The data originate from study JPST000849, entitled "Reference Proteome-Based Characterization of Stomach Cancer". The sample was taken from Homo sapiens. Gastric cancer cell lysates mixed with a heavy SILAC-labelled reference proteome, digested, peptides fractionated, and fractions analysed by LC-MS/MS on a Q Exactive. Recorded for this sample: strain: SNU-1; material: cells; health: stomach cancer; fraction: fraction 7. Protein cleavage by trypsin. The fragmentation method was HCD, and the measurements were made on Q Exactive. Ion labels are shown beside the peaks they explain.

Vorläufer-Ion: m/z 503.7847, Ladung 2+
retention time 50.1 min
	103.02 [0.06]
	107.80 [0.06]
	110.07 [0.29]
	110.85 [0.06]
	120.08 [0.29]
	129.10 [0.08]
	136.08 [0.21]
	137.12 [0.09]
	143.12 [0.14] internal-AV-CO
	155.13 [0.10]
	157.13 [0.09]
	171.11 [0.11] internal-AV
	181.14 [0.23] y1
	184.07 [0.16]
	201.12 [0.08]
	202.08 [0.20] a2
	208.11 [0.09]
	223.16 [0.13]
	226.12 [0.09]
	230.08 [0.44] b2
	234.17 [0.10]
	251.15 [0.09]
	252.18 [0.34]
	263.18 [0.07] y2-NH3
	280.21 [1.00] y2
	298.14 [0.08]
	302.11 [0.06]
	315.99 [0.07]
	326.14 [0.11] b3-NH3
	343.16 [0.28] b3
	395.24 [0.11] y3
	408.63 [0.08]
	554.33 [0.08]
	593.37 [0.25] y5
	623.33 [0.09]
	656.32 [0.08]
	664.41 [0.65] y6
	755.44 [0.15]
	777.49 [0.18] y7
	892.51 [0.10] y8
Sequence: NDLAVVDVR(+6) (confidence 0.99)
PTMs: a heavy SILAC label on R9
Molecular formula: C36[13C]6H73N13O15
Calculated mass: 1005.5550 Da
Precursor mass error: -0.2 ppm
Matched intensity: 55%
Bonds covered: 7 of 8
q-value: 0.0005
Protein match: Nucleolin (NCL, P19338)
Position in protein: 334-342